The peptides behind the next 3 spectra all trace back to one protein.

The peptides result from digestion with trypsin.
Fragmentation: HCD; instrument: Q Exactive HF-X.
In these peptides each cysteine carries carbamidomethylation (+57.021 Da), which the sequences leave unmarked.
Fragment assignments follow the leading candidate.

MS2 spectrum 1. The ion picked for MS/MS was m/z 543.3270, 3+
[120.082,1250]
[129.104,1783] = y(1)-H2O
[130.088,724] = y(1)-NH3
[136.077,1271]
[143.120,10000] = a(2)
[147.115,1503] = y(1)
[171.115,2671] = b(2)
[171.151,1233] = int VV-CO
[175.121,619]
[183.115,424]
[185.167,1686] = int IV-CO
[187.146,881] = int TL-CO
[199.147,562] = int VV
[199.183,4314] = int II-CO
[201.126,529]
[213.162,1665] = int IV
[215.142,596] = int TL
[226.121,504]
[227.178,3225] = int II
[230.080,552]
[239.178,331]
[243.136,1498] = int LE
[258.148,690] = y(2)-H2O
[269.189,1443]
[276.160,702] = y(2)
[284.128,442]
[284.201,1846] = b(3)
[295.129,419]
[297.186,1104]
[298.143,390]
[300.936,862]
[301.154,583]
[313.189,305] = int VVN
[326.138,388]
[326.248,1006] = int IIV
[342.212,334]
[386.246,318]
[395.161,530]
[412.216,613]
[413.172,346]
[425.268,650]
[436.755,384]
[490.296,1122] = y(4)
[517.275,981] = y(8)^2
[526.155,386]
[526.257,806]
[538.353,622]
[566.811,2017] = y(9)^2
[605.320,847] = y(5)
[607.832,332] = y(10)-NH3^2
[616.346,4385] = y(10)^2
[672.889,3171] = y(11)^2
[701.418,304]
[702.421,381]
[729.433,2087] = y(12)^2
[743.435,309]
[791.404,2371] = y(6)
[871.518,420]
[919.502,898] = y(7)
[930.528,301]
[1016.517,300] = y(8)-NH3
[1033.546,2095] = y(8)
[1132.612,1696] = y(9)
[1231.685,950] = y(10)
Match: GIIIVVNKWDTLEK [99%]

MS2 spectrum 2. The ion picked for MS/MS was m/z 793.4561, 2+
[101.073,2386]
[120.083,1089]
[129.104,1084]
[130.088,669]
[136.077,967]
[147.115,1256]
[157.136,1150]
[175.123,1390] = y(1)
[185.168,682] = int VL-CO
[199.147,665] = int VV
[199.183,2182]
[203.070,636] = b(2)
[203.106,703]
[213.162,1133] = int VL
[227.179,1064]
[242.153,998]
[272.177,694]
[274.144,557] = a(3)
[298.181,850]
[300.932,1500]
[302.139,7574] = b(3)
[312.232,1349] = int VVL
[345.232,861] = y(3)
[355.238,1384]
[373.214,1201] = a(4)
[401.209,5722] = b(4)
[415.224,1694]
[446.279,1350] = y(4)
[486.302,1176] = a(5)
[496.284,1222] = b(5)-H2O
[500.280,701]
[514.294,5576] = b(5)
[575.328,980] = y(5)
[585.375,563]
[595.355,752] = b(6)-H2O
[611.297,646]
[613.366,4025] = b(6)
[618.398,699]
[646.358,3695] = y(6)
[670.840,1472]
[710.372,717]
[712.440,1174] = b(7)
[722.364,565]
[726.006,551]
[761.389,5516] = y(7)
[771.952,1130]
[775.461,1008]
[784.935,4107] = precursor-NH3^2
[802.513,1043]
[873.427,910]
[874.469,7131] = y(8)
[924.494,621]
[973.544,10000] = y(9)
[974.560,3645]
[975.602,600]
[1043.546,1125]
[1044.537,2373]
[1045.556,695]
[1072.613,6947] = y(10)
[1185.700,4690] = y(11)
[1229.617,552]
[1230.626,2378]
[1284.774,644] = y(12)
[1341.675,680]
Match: SDVVLVVLDAETGIR [99%]

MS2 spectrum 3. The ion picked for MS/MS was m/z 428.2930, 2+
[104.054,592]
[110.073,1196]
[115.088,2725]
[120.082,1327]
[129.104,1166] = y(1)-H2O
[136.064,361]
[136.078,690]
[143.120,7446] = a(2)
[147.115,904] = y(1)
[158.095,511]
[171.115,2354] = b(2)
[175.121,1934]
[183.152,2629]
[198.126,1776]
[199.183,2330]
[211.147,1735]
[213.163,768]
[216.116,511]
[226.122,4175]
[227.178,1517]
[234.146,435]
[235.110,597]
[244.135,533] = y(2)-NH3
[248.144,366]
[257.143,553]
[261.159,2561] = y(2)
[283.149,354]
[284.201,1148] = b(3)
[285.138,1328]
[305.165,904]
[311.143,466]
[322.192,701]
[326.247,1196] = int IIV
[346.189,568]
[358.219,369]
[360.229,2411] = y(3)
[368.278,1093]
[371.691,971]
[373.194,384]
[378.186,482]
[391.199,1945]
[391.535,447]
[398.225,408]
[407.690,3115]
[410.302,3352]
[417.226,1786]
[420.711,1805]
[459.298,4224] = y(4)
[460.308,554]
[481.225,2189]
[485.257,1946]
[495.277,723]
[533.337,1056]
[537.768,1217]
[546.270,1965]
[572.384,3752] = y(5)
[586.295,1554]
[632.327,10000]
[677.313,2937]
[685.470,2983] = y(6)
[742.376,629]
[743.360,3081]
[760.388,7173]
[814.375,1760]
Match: GIIIVVNK [99%]
Apparently also in the isolation window: IPIFHMEAGNR (3+), giving 175.12 y(1) | 211.15 b(2) | 346.19 y(3) | 417.23 y(4) | 546.27 y(5) | 677.31 y(6) | 814.38 y(7)

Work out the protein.
GTPase Der (der, A0AAW9K6Y2, Carnobacterium maltaromaticum).

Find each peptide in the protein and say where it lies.
SDVVLVVLDAETGIR (259-273), GIIIVVNK (289-296), GIIIVVNKWDTLEK (289-302).

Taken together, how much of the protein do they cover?
The covered part amounts to 29 of 437 residues (7%).